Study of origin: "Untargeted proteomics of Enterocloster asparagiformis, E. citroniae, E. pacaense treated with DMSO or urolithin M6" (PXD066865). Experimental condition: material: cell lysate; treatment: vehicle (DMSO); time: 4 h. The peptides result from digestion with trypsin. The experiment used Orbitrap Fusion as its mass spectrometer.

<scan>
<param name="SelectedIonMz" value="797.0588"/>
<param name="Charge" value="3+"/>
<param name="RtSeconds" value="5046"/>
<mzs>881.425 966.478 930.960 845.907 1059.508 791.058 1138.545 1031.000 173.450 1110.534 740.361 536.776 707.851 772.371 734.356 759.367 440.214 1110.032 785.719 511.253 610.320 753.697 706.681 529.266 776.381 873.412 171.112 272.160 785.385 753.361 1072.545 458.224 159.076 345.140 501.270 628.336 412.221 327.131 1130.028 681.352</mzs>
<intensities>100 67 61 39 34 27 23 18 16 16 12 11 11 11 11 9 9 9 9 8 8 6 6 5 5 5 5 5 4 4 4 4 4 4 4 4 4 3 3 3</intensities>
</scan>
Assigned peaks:
int(GT)	159.076
b2	171.112
b3	272.160
int(GTGE)	345.140
b5-H2O	440.214
b5	458.224
a6	501.270
b6-H2O	511.253
b6	529.266
y8++	536.776
b7-H2O	610.320
b7	628.336
b8-H2O	681.352
y18+++	706.681
y11++	707.851
y19+++	740.361
y20+++	759.367
y12++	772.371
parent-H2O+++	791.058
y13++	845.907
y14++	881.425
y15++	930.960
y16++	966.478
y17++	1031.000
y18++	1059.508
y8	1072.545
y19++	1110.032
y19++ iso1	1110.534
y20-NH3++	1130.028
y20++	1138.545
Sequences that fit:
#1 LGTGEAVAFENIDK(+58.01)APEERER, probability 0.35
#2 anything else, probability 0.65